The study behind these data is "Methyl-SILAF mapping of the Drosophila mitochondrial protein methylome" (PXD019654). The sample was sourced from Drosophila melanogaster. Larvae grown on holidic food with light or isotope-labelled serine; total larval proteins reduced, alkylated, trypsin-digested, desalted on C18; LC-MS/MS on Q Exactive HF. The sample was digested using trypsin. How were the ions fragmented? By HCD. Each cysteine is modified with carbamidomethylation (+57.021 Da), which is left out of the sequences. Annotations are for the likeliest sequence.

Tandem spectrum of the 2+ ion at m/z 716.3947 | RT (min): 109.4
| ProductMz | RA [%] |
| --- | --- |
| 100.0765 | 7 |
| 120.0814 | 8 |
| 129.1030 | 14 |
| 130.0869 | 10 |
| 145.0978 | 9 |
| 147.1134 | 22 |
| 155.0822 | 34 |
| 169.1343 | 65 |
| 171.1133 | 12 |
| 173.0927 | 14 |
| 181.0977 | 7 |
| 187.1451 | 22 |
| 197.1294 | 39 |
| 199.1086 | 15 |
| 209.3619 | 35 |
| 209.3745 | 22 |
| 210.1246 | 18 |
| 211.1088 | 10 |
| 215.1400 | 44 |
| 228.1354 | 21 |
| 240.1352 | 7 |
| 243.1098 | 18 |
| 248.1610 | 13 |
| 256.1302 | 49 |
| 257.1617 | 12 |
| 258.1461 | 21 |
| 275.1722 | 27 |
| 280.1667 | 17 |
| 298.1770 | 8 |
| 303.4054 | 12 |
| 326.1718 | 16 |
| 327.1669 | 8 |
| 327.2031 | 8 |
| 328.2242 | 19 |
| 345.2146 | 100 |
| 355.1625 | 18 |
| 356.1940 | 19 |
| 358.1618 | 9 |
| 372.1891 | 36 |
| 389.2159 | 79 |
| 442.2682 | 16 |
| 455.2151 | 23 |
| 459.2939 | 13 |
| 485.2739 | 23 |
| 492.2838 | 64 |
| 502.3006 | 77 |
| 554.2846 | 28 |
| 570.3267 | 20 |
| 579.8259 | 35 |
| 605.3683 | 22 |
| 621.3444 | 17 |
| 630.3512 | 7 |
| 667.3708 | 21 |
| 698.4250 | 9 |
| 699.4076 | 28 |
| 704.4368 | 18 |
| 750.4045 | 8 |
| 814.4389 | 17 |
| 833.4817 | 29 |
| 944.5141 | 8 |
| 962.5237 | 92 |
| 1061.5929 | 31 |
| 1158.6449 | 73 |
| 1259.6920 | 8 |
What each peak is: 147.1134 is y1 | 248.1610 is y2 | 345.2146 is y3 | 492.2838 is y4 | 605.3683 is y5 | 704.4368 is y6 | 833.4817 is y7 | 962.5237 is y8 | 1061.5929 is y9 | 1158.6449 is y10 | 579.8259 is y10(2+) | 1259.6920 is y11 | 630.3512 is y11(2+) | 173.0927 is b2 | 129.1030 is y1-H2O | 130.0869 is y1-NH3 | 327.2031 is y3-H2O | 944.5141 is y8-H2O | 621.3444 is y11-H2O(2+) | 155.0822 is b2-H2O | 256.1302 is b3-H2O | 145.0978 is a2 | 169.1343 is internal PV-CO | 171.1133 is internal TP-CO | 181.0977 is internal TP-H2O | 197.1294 is internal PV | 199.1086 is internal TP | 280.1667 is internal TPV-H2O | 298.1770 is internal TPV | 326.1718 is internal PVE | 358.1618 is internal VEE | 455.2151 is internal PVEE | 554.2846 is internal PVEEV | 667.3708 is internal PVEEVI | 120.0814 is imm F
Likeliest peptide: ATTPVEEVIFPTK
Confidence: almost certain
Also possible: none in contention
Mods: none; Precursor mass error: +6.4 ppm; Backbone bonds with an ion: 11 of 12; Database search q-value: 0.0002; Source protein: Glycine cleavage system P protein (Gldc, Q9VH09); Taxon: Drosophila melanogaster; Peptide ends: one end was not made by the enzyme; Residues the ladder does not order: A1-T2